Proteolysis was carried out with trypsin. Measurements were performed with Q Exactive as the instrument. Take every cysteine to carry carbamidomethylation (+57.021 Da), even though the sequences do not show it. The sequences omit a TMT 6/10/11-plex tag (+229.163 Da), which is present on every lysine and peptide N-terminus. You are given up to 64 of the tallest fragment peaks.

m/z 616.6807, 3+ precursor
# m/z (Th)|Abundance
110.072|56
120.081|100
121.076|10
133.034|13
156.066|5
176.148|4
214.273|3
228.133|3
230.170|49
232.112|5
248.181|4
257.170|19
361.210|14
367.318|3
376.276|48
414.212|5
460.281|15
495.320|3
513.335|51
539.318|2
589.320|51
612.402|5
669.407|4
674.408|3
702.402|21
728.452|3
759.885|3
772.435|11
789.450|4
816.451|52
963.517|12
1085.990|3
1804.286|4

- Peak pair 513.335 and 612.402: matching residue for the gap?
  The peaks are 99.067 apart, matching valine (V) with residue mass 99.068.

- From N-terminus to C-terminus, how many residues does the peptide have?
  11 residues long.

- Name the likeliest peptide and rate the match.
  MVEINFLCVHK
Match probability: 99%
Not ruled out: nothing close

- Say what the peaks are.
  {"imm(F)": 120.08, "imm(H)": 110.07, "b5": 816.45, "y2": 513.34, "b3": 589.32, "tag ion": 230.17, "y1": 376.28, "b4": 702.40, "y2^2": 257.17, "b2": 460.28, "b1": 361.21, "b6": 963.52, "y4": 772.44, "y3": 612.40, "a4": 674.41, "int IN": 228.13}

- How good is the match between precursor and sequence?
  The error is 0.0 ppm relative to the theoretical m/z of 616.6807.